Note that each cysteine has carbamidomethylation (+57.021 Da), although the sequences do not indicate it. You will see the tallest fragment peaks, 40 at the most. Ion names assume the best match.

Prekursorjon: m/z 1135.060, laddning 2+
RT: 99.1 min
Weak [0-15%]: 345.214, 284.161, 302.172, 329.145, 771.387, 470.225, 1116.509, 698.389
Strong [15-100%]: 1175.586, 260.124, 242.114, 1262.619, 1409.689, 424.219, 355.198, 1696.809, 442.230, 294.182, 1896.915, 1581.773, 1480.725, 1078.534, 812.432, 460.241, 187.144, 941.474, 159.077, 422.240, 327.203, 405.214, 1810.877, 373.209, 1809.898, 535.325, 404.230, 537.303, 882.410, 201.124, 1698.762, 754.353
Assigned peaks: 294.182: y2 +FK | 422.240: y3 +Q | 535.325: y4 +L | 698.389: y5 +Y | 812.432: y6 +N | 941.474: y7 +E | 1078.534: y8 +H | 1175.586: y9 +P | 1262.619: y10 +S | 1409.689: y11 +F | 1480.725: y12 +A | 1581.773: y13 +T | 1696.809: y14 +D | 1809.898: y15 +L | 1896.915: y16 +S | 159.077: b2 +SA | 260.124: b3 +T | 373.209: b4 +I | 460.241: b5 +S | 404.230: y3-H2O | 405.214: y3-NH3 | 242.114: b3-H2O | 355.198: b4-H2O | 442.230: b5-H2O | 771.387: b8-H2O | 345.214: a4 | 201.124: internal IS | 284.161: internal TIS-H2O | 302.172: internal TIS | 754.353: internal PHENYL
Putative IDs:
1. SATISLDTAFSPHENYLQFK (99%)
Formula: C103H153N25O33; Theoretical neutral mass: 2268.1063 Da; Share of listed intensity explained: 84%; Backbone bonds with an ion: 17 of 19

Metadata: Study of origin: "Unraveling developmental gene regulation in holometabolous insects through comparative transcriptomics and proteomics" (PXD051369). The sample was obtained from Bombyx mori. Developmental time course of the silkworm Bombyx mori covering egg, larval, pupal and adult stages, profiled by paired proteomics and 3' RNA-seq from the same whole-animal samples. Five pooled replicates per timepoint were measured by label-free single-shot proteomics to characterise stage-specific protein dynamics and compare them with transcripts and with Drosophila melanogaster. Sample conditions: material: whole animal; time: egg, freshly laid (white); stage: egg. For digestion, trypsin was used. These are HCD spectra acquired on Orbitrap Exploris 480.